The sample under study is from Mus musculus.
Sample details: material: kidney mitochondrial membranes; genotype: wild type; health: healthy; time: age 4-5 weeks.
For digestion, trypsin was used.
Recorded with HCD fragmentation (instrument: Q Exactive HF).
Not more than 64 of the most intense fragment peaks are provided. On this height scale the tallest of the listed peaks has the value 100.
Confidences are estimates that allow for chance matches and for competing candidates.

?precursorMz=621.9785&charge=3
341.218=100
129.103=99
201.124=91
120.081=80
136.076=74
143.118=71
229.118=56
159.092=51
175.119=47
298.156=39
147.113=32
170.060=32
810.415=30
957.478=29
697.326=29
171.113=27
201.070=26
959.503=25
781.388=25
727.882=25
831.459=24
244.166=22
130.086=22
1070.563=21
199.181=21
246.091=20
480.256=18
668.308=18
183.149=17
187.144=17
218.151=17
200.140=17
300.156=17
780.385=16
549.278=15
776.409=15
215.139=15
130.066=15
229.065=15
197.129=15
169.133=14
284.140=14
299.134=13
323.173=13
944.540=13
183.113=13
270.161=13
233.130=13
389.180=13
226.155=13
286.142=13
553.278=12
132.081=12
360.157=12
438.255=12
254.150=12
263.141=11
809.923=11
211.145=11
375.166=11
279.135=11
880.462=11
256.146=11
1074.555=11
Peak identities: 120.081 = imm F | 136.076 = imm Y | 175.119 = y1 | 810.415 = y7 | 957.478 = y8 | 697.326 = y6 | 1070.563 = y9 | 246.091 = b2 | 549.278 = int. PSNLH | 229.065 = b2-NH3 | 299.134 = int. NPS | 809.923 = y14^2
Plausible peptides:
1) MNPSNLHLFISAYNSR	0.85
Modified residues: none | Precursor mass error: +2.1 ppm | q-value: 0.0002 | Source protein: Protein NDRG1 (Ndrg1, Q62433) | Residues: 219-234 | Observed mass: 1862.914 Da | Termini: one end was not made by the enzyme | Order taken from the database: M1-N2, P3-H7, S11-S15